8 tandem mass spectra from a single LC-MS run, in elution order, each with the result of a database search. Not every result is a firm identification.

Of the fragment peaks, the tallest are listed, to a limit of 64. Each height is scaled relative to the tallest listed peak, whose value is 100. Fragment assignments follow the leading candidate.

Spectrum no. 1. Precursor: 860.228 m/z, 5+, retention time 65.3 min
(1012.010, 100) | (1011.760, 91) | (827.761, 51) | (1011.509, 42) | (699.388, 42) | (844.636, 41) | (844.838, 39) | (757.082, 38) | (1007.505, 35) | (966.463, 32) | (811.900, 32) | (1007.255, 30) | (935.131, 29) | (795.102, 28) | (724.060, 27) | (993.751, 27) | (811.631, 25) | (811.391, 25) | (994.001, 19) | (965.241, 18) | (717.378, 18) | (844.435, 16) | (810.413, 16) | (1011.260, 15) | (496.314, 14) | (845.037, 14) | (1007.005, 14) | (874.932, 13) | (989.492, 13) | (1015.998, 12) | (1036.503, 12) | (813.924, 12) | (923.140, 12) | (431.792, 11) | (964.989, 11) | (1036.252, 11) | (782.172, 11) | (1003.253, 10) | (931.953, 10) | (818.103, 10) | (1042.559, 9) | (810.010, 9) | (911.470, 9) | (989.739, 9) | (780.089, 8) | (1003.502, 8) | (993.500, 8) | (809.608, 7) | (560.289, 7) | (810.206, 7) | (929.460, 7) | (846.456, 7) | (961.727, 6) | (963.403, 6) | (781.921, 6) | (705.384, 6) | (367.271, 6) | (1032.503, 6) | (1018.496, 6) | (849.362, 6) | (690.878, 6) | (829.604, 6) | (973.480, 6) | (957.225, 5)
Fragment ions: -
Potential peptides: unidentified

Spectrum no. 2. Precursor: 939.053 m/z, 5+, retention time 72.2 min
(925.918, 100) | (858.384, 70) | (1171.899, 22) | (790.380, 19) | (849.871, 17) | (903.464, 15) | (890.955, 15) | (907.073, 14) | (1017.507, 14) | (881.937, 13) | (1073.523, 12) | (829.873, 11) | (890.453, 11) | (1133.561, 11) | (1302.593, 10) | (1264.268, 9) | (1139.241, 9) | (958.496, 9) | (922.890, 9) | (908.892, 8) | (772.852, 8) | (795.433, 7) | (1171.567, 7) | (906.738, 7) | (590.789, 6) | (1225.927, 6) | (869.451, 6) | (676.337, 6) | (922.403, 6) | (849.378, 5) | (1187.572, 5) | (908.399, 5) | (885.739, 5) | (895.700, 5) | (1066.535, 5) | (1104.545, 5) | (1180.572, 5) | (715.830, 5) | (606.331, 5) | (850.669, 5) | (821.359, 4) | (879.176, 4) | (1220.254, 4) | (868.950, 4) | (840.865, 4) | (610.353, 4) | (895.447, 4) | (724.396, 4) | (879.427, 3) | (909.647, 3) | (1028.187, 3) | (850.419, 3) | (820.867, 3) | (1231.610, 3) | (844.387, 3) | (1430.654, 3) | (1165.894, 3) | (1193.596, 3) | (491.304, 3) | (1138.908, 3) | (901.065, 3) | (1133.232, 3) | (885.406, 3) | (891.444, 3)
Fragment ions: y2 at 491.304, y3 at 606.331, y23(3+) at 1133.232, b4 at 676.337, b5 at 790.380, b6 at 903.464, b7 at 1017.507, b8 at 1180.572
Potential peptides:
- [TMT6plex]-TSEENINYNS[Phospho]NNSNENSVQDK[TMT6plex]K[TMT6plex]SVEEHNIDDK[TMT6plex]	25%
- [TMT6plex]-TSEENINYNSNNSNENSVQDK[TMT6plex]K[TMT6plex]S[Phospho]VEEHNIDDK[TMT6plex]	25%
- [TMT6plex]-TSEENINYNSNNSNENS[Phospho]VQDK[TMT6plex]K[TMT6plex]SVEEHNIDDK[TMT6plex]	20%
- [TMT6plex]-TSEENINYNSNNS[Phospho]NENSVQDK[TMT6plex]K[TMT6plex]SVEEHNIDDK[TMT6plex]	20%

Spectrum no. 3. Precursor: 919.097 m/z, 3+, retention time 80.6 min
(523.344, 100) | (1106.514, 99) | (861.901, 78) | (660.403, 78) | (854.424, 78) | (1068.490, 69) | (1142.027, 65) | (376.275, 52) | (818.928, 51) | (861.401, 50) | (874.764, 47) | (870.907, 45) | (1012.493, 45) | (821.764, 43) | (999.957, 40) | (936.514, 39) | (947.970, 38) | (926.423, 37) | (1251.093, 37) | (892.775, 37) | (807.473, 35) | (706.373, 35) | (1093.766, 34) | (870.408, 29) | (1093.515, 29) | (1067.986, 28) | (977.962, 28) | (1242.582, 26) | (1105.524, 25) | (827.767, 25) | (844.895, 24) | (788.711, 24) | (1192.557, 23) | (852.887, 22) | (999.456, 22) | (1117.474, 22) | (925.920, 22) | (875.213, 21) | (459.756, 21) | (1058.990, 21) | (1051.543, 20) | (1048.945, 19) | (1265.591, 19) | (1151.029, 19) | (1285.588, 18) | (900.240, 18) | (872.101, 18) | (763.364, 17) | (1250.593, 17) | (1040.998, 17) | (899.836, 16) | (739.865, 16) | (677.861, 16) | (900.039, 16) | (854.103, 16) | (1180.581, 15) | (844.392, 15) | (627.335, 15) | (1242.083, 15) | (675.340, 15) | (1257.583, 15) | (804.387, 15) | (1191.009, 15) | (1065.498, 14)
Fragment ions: y1 at 376.275, y2 at 523.344, y3 at 660.403, y4 at 807.473, y5 at 936.514, y6 at 1051.543, y7 at 1180.581, y11(2+) at 844.392, y5-H2O(2+) at 459.756, b13-H3PO4(2+) at 861.401, b14-H3PO4(2+) at 925.920, b15-H3PO4(2+) at 999.456, b16-H3PO4(2+) at 1067.986, y11(2+) 13C at 844.895, b13-H3PO4(2+) 13C at 861.901, b14-H3PO4(2+) 13C at 926.423, b15-H3PO4(2+) 13C at 999.957, b16-H3PO4(2+) 13C at 1068.490
Potential peptides:
- [TMT6plex]-SRS[Phospho]SNNIYTNEEDEFHFK[TMT6plex]	40%
- [TMT6plex]-SRSS[Phospho]NNIYTNEEDEFHFK[TMT6plex]	35%
- [TMT6plex]-S[Phospho]RSSNNIYTNEEDEFHFK[TMT6plex]	10%

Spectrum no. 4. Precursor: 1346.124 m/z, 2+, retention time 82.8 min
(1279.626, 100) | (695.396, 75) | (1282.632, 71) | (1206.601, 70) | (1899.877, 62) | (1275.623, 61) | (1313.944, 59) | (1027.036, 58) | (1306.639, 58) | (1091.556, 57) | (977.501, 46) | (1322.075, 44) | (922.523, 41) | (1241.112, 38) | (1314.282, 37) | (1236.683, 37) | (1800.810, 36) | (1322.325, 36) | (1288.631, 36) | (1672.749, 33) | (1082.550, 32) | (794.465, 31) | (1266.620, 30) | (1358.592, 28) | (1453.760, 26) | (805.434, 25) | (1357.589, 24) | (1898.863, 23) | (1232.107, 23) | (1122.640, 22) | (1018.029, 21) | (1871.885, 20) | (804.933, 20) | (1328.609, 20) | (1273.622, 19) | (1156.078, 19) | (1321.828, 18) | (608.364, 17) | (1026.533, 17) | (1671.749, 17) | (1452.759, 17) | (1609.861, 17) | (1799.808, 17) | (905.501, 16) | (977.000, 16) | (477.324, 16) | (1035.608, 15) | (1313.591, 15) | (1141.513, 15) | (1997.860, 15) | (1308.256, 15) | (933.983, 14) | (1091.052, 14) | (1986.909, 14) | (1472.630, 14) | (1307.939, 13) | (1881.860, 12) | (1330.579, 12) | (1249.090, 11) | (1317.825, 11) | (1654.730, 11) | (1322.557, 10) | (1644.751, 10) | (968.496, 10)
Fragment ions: y2 at 477.324, y3 at 608.364, y4 at 695.396, y5 at 794.465, y6 at 922.523, y7 at 1035.608, y8 at 1122.640, y9 at 1236.683, y11 at 1452.759, y12(2+) at 804.933, y15(2+) at 977.000, y16(2+) at 1026.533, y17(2+) at 1091.052, y6-NH3 at 905.501, y16-NH3(2+) at 1018.029, y17-NH3(2+) at 1082.550, b10-H3PO4 at 1141.513, b12-H3PO4 at 1357.589, b15-H3PO4 at 1671.749, b16-H3PO4 at 1799.808, b17-H3PO4 at 1898.863, y12(2+) 13C at 805.434, b12-H3PO4 13C at 1358.592, y11 13C at 1453.760, b15-H3PO4 13C at 1672.749
Potential peptides:
- [Acetyl]-AS[Phospho]TEEVSQERSENSIQVSMTK[TMT6plex]	75%
- [Acetyl]-AST[Phospho]EEVSQERSENSIQVSMTK[TMT6plex]	25%

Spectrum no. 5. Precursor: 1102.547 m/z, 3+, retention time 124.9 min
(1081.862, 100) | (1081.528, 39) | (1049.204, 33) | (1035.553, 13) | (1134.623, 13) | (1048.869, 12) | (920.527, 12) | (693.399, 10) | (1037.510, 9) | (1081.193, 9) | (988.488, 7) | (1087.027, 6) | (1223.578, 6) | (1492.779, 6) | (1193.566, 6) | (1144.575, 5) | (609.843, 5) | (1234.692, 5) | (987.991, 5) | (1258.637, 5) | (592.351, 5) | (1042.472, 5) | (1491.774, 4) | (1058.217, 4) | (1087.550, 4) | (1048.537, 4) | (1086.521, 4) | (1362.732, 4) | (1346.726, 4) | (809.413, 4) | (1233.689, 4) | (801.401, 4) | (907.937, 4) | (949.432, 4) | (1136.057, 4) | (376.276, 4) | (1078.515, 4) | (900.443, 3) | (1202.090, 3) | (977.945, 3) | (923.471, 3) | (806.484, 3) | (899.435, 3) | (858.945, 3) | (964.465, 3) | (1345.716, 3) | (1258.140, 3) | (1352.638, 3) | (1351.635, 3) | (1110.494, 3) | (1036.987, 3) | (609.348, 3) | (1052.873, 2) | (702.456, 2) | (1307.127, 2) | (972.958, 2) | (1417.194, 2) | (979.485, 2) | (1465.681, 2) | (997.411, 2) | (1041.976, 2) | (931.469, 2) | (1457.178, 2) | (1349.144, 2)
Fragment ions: -
Potential peptides: unidentified

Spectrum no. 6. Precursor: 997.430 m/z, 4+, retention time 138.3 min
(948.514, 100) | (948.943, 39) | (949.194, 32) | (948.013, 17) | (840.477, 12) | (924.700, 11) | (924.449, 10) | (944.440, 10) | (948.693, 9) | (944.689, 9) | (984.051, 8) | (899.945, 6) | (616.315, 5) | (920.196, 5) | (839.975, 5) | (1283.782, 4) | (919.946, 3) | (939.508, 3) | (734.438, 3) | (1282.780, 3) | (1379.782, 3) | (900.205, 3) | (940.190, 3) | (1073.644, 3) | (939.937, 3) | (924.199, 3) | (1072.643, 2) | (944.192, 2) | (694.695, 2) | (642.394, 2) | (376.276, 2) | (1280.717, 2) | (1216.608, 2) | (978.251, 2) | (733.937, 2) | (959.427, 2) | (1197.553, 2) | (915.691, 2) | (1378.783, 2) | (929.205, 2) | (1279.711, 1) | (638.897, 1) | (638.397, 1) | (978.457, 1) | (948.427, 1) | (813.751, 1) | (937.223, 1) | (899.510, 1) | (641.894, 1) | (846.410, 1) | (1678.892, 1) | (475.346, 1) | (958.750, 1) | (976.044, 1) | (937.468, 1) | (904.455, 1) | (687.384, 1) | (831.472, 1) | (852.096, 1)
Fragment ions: -
Potential peptides: unassigned

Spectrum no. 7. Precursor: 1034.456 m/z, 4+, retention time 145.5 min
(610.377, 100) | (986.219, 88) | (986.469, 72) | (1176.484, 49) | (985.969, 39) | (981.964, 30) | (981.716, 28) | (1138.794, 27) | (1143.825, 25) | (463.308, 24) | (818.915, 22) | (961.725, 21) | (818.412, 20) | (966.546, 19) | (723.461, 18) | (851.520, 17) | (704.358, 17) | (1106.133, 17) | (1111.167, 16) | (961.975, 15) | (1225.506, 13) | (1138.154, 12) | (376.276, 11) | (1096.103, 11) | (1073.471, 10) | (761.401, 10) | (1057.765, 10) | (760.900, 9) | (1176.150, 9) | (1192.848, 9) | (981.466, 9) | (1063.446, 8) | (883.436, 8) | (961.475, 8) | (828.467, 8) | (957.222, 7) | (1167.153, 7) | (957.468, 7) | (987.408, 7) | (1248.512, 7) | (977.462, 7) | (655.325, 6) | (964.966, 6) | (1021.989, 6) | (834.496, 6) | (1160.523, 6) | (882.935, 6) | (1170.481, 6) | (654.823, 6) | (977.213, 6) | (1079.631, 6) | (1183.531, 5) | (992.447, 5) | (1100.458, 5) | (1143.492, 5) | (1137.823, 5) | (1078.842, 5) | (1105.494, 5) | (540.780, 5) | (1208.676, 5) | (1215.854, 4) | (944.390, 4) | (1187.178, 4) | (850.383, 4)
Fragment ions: -
Potential peptides: no confident match

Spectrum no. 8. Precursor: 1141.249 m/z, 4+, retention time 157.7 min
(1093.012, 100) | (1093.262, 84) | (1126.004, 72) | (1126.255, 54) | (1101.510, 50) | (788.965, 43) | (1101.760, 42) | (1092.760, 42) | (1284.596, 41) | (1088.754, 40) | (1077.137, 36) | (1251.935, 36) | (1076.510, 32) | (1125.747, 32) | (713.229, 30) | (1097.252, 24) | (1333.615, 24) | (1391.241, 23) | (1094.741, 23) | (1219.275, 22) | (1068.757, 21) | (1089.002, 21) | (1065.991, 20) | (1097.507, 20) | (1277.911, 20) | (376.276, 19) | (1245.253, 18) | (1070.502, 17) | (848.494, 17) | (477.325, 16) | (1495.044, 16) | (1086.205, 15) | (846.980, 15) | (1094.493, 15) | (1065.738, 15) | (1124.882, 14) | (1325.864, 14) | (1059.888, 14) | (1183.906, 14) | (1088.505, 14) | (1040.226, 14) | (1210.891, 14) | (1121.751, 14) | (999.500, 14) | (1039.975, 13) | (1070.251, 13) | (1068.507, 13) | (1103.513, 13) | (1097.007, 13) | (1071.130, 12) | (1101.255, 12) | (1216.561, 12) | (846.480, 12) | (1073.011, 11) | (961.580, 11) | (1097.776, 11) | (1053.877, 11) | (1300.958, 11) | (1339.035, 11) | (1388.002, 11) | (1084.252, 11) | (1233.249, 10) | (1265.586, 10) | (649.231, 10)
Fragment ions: -
Potential peptides: unknown

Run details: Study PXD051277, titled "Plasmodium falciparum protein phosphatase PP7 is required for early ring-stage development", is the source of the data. Sample from Plasmodium falciparum 3D7. Saponin-lysed schizont pellets, urea lysis, LysC/trypsin digestion, TMT10plex labelling and pooling, SMOAC (TiO2 then Fe-NTA) phosphopeptide enrichment, basic reversed-phase fractionation; Orbitrap Eclipse with HCD MS2 or SPS-MS3 acquisition. Sample conditions: strain: 3D7 DiCre PP7-HA:loxP; material: schizonts (saponin-lysed parasite pellet); medium: RPMI 1640 with Albumax II in human erythrocytes; extract: SMOAC phosphopeptide enrichment, basic reversed-phase fractionation; tmt channels: vehicle (DMSO) vs rapamycin-induced PP7 disruption, 5 each; fraction: fraction 4. For digestion, trypsin was used. Spectra were acquired by CID fragmentation; the instrument was Orbitrap Eclipse.